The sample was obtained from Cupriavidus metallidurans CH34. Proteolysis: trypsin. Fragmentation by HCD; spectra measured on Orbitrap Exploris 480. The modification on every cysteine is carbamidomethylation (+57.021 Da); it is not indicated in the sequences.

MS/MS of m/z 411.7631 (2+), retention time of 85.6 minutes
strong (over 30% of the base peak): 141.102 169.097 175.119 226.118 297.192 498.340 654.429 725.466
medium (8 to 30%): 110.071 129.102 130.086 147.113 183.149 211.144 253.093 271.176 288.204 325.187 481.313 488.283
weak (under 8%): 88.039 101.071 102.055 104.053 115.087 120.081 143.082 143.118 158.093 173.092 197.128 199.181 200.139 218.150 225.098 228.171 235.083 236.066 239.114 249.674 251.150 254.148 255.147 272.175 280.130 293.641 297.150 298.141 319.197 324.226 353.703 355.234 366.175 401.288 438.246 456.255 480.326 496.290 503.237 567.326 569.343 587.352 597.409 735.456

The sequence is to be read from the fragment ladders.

Precursor record: m/z 411.7631 | charge 2+ | neutral mass 821.512 Da.

Starting from water plus a proton (19.018), the y series reads from the C-terminus:
y1 175.119: +156.101 = R
y2 288.204: +113.085 = L/I
y3 401.288: +113.084 = L/I
y4 498.340: +97.052 = P
y5 597.409: +99.069 = V
y6 654.429: +57.020 = G
y7 725.466: +71.037 = A
Gap from the last y ion to MH+: 97.05 = P

b ions in order from the N-terminus, measured from a proton (1.007):
b2 169.097: +168.090 = possibly A + P
b3 226.118: +57.021 = G
b4 325.187: +99.069 = V

Matched peptide: PAGVPIIR. Calculated mass: 821.512 Da. Telling L from I takes more than these masses.

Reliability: 99%
Assigned peaks:
175.119  y1
288.204  y2
401.288  y3
498.340  y4
249.674  y4(2+)
597.409  y5
654.429  y6
725.466  y7
169.097  b2
226.118  b3
325.187  b4
158.093  y1-NH3
271.176  y2-NH3
480.326  y4-H2O
481.313  y4-NH3
141.102  a2
297.192  a4
183.149  internal-PI-CO
197.128  internal-VP
211.144  internal-PI
254.148  internal-GVP
324.226  internal-PII